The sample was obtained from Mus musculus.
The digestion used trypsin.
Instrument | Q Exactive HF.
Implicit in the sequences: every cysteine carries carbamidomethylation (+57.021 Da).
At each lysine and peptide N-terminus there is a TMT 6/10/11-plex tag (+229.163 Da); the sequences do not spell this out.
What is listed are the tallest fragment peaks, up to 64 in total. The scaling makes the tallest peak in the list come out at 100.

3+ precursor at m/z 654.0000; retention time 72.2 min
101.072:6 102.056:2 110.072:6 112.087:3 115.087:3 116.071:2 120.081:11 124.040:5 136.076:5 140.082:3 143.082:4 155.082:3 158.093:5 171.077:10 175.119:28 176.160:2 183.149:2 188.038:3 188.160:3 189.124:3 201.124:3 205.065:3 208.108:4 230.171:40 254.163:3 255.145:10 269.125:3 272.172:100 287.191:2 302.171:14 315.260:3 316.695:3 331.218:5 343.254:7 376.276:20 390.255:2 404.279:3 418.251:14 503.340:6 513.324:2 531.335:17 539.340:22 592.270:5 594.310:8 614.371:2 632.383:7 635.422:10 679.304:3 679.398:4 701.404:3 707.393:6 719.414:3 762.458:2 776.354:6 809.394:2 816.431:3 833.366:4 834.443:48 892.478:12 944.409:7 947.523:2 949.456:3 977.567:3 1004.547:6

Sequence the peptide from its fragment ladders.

Precursor m/z 654.0000, charge 3+, neutral mass 1958.978 Da.

y series, read from the C-terminus, starting from water plus a proton (19.018):
y1 175.119: +156.101 = R
y2 272.172: +97.053 = P
y? 809.394: +537.222 = a gap, not read here
How far from the last y ion to MH+? 1150.59 = a gap, not read here

b ladder as read from the N-terminus, with a proton (1.007) as the base:
b1 331.218: +330.211 = T with the terminal +229.16
b2 418.251: +87.033 = S
b3 531.335: +113.084 = L/I
b4 632.383: +101.048 = T
b5 719.414: +87.031 = S
b6 834.443: +115.029 = D
b7 947.523: +113.080 = L/I
b8 1004.547: +57.024 = G

Given the precursor mass, the b ion at 1004.547 and the y ion at 809.394 break bonds that are 147.05 apart: M(+15.99)

That gives TSLTSDLGM[+15.9949][537.222]PR; these steps do not settle the rest. Leu and Ile weigh the same, so both are written L.

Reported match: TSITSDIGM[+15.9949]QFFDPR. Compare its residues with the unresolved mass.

- QFFD: calculated 537.222, observed 537.222
Calculated mass 1958.961 Da; observed 1958.978 Da.

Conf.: almost certain
Peak identities: 272.172 y2, 834.443 b6, 230.171 tag ion, 175.119 y1, 531.335 b3, 418.251 b2, 302.171 int SIT, 120.081 immonium F, 255.145 y2-NH3, 632.383 b4, 503.340 a3, 1004.547 b8, 101.072 immonium Q, 158.093 y1-NH3, 331.218 b1, 719.414 b5, 254.163 y2-H2O, 816.431 b6-H2O, 112.087 immonium R-NH3, 205.065 int GM[+15.9949], 949.456 y8-CH4SO, 701.404 b5-H2O, 201.124 int SI, 947.523 b7, 513.324 b3-H2O, 614.371 b4-H2O, 390.255 a2, 809.394 y6